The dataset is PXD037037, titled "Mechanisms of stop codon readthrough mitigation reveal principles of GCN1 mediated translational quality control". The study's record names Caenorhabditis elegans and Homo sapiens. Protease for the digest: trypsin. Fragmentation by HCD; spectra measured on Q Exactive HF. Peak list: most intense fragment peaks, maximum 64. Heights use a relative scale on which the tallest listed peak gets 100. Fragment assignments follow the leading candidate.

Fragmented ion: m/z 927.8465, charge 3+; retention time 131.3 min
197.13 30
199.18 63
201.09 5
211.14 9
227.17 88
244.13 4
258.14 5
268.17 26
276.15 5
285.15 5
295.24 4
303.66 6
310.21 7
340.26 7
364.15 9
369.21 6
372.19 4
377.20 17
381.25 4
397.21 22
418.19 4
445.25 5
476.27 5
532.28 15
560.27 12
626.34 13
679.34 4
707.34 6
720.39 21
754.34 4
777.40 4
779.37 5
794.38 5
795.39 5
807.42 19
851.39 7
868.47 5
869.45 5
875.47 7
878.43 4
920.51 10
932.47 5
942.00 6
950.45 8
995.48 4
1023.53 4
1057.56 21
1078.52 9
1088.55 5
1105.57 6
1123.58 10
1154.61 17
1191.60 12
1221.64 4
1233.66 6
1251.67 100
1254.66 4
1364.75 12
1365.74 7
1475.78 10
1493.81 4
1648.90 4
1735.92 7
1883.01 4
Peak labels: 197.13 (PV internal) | 199.18 (a2) | 201.09 (AE internal) | 211.14 (LP internal) | 227.17 (b2) | 244.13 (SGV internal) | 258.14 (y2-H2O) | 268.17 (PVA internal) | 276.15 (y2) | 285.15 (GVQ internal) | 303.66 (y5-NH3^2+) | 310.21 (LPV internal) | 340.26 (b3) | 364.15 (AEY internal) | 372.19 (SGVQ internal) | 377.20 (y3) | 381.25 (LPVA internal) | 397.21 (PVAE internal) | 476.27 (y4) | 532.28 (PPHLS internal) | 560.27 (PVAEY internal) | 626.34 (y11^2+) | 707.34 (PVAEYF internal) | 720.39 (y6) | 807.42 (y7) | 868.47 (y16^2+) | 920.51 (y8) | 942.00 (y17^2+) | 1023.53 (y18^2+) | 1057.56 (y9) | 1123.58 (y20^2+) | 1154.61 (y10) | 1221.64 (y22^2+) | 1233.66 (y11-H2O) | 1251.67 (y11) | 1364.75 (y12) | 1475.78 (y13-NH3) | 1648.90 (y15) | 1735.92 (y16) | 1883.01 (y17)
Sequence: LLLPVAEYFSGVQLPPHLSPFVTEK
Confidence in the match: firm
Modifications: none | Molecular formula: C134H205N29O35 | Theoretical neutral mass: 2780.5153 Da | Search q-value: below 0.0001 | From protein: Pescadillo homolog (PES1, O00541) | Protein positions: 406-430 | Stretches of unproven order: P4-V5, A6-E7, G11-Q13, P20-F21, E24-K25